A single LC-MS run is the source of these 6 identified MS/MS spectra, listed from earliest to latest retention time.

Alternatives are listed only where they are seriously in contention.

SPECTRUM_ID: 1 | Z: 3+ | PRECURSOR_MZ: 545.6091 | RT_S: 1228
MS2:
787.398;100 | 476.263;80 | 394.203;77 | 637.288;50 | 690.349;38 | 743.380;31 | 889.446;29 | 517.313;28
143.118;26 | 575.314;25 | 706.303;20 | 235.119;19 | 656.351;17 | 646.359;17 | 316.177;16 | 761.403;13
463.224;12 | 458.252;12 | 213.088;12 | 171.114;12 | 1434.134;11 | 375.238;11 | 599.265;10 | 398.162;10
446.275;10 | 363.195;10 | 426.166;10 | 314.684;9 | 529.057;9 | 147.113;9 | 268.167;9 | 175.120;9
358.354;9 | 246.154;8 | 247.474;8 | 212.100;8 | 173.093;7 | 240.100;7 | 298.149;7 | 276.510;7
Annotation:
m/z 147.11: y1 +K
m/z 575.31: y6
m/z 690.35: y7 +D
m/z 787.40: y8 +P
m/z 394.20: y8^2
m/z 235.12: b2 +HP
m/z 476.26: b5 +VAA
m/z 761.40: b8 +PTS
m/z 316.18: b3-18
m/z 458.25: b5-18
m/z 656.35: b7-18
m/z 743.38: b8-18
m/z 143.12: internal VA-28
m/z 171.11: internal VA
m/z 173.09: internal AT
m/z 213.09: internal PD
m/z 268.17: internal PVA
Candidates, best first: {"HPVAAPTSSPDANAATK": "probable"}

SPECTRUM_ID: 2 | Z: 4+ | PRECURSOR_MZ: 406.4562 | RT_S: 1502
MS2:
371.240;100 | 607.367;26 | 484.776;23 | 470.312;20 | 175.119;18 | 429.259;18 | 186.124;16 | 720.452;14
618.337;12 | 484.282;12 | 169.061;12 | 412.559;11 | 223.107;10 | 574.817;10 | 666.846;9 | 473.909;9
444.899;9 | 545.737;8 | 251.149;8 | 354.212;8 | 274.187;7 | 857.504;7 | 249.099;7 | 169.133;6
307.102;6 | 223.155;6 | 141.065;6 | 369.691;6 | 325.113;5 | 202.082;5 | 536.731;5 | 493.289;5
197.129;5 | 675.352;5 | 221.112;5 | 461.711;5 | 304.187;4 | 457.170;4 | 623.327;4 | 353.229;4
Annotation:
m/z 175.12: y1 +R
m/z 274.19: y2 +V
m/z 371.24: y3 +P
m/z 186.12: y3^2
m/z 470.31: y4 +V
m/z 607.37: y5 +H
m/z 304.19: y5^2
m/z 720.45: y6 +L
m/z 857.50: y7 +H
m/z 429.26: y7^2
m/z 493.29: y8^2 +Q
m/z 574.82: y9^2 +Y
m/z 618.34: y10^2 +S
m/z 412.56: y10^3
m/z 675.35: y11^2 +N
m/z 353.23: y3-18
m/z 354.21: y3-17
m/z 484.78: y8-17^2
m/z 666.85: y11-17^2
m/z 169.06: b2-18
m/z 457.17: b5-18
m/z 169.13: internal VP-28
m/z 197.13: internal VP
m/z 202.08: internal SN
m/z 223.16: internal HL-28
m/z 251.15: internal HL
Candidates, best first: {"EGSNSYQHLHVPVR": "secure"}

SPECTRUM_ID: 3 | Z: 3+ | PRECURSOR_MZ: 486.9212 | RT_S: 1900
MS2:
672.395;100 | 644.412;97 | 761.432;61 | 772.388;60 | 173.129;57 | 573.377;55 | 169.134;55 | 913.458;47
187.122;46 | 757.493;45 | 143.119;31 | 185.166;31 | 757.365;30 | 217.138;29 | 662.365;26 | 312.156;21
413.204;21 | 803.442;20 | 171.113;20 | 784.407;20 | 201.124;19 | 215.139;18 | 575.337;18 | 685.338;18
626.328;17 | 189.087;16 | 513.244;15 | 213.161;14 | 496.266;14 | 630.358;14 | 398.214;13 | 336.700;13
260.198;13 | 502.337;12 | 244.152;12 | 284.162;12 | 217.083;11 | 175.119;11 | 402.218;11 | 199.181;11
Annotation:
m/z 398.21: y3 +HNK
m/z 513.24: y4 +D
m/z 626.33: y5 +I
m/z 757.37: y6 +M
m/z 913.46: y8 +GV
m/z 217.14: a2
Candidates, best first: {"LMSTIGVMIDHNK": "probable"}

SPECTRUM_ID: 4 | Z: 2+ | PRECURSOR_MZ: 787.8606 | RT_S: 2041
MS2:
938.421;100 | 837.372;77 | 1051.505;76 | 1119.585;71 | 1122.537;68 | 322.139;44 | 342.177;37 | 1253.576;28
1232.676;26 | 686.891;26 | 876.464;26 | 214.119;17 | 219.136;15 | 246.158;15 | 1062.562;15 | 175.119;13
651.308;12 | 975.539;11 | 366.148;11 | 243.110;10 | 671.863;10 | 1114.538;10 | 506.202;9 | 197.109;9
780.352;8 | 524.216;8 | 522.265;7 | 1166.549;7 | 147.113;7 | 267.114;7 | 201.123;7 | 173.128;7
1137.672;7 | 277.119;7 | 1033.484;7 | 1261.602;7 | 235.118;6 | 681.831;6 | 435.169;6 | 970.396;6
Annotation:
m/z 175.12: y1 +R
m/z 246.16: y2 +A
m/z 522.27: y4 +FE
m/z 651.31: y5 +E
m/z 780.35: y6 +E
m/z 837.37: y7 +G
m/z 938.42: y8 +T
m/z 1051.51: y9 +L
m/z 1122.54: y10 +A
m/z 1253.58: y11 +M
m/z 322.14: b3 +SAY
m/z 524.22: b5 +MA
m/z 1033.48: y9-18
m/z 435.17: b4-18
m/z 506.20: b5-18
m/z 277.12: internal EF
m/z 366.15: internal AYM
Candidates, best first: {"SAYMALTGEEFEAR": "secure"}
Likely interfering peptide: VNQIGSVTESIEAVK [z=2] - y1 147.11, b2 214.12, b3 342.18, y8 876.46, y9 975.54, y10 1062.56, y11 1119.59, y12 1232.68

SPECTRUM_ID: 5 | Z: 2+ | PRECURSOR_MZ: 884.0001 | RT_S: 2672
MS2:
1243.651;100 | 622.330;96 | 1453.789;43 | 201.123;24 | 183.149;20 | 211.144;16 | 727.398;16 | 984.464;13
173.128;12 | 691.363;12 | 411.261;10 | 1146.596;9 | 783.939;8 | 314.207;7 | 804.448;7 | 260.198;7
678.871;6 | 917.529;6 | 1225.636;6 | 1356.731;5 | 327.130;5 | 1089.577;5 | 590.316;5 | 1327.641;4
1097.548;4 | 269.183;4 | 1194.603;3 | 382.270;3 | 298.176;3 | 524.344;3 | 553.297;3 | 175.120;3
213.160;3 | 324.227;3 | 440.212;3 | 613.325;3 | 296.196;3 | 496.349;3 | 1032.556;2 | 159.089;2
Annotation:
m/z 260.20: y2 +LK
m/z 590.32: y6
m/z 691.36: y7 +T
m/z 804.45: y8 +L
m/z 917.53: y9 +L
m/z 1032.56: y10 +D
m/z 1089.58: y11 +G
m/z 1146.60: y12 +G
m/z 1243.65: y13 +P
m/z 622.33: y13^2
m/z 1356.73: y14 +L
m/z 678.87: y14^2
m/z 1453.79: y15 +P
m/z 727.40: y15^2
m/z 783.94: y16^2 +L
m/z 201.12: b2 +SL
m/z 314.21: b3 +L
m/z 411.26: b4 +P
m/z 524.34: b5 +L
m/z 1225.64: y13-18
m/z 613.33: y13-18^2
m/z 296.20: b3-18
m/z 173.13: a2
m/z 496.35: a5
m/z 183.15: internal LP-28
m/z 211.14: internal LP
m/z 324.23: internal LLP
m/z 327.13: internal PGGD
m/z 440.21: internal PGGDL
m/z 553.30: internal PGGDLL
Candidates, best first: {"SLLPLPGGDLLTGGTDLK": "secure"}

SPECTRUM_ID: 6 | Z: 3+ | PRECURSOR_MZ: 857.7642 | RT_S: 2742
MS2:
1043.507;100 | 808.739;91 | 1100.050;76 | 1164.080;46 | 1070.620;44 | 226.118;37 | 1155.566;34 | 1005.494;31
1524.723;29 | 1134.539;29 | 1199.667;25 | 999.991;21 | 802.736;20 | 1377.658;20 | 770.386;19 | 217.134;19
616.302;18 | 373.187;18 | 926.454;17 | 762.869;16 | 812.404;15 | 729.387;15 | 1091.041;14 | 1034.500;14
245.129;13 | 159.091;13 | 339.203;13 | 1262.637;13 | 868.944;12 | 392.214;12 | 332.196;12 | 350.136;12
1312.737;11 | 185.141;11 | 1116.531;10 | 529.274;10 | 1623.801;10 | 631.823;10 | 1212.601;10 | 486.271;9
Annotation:
m/z 392.21: y4
m/z 529.27: y5 +H
m/z 616.30: y6 +S
m/z 729.39: y7 +L
m/z 1005.49: y9 +FE
m/z 1134.54: y10 +E
m/z 1262.64: y11 +K
m/z 631.82: y11^2
m/z 1377.66: y12 +D
m/z 1524.72: y13 +F
m/z 762.87: y13^2
m/z 1623.80: y14 +V
m/z 812.40: y14^2
m/z 868.94: y15^2 +L
m/z 926.45: y16^2 +D
m/z 999.99: y17^2 +F
m/z 1043.51: y18^2 +S
m/z 1100.05: y19^2 +I
m/z 1164.08: y20^2 +Q
m/z 1212.60: y21^2 +P
m/z 808.74: y21^3
m/z 245.13: b2 +FP
m/z 373.19: b3 +Q
m/z 486.27: b4 +I
m/z 1116.53: y10-18
m/z 1034.50: y18-18^2
m/z 1091.04: y19-18^2
m/z 1155.57: y20-17^2
m/z 217.13: a2
m/z 226.12: internal PQ
m/z 339.20: internal PQI
m/z 350.14: internal SFD
Candidates, best first: {"FPQISFDLVFDKEFELSHSGTK": "secure"}

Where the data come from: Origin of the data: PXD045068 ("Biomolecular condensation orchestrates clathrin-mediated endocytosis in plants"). The sample originates from Arabidopsis thaliana. The study asks how the disordered TPLATE complex subunits AtEH1 and AtEH2 drive biomolecular condensation during clathrin-mediated endocytosis in plants. Proximity labelling with AtEH1 fused to TurboID in Arabidopsis cell suspension cultures identified proximal proteins, compared against a large set of TurboID experiments with unrelated baits. Sample conditions: strain: PSB-D; material: cell suspension culture. Proteins were digested with trypsin. Spectra were acquired on Q Exactive.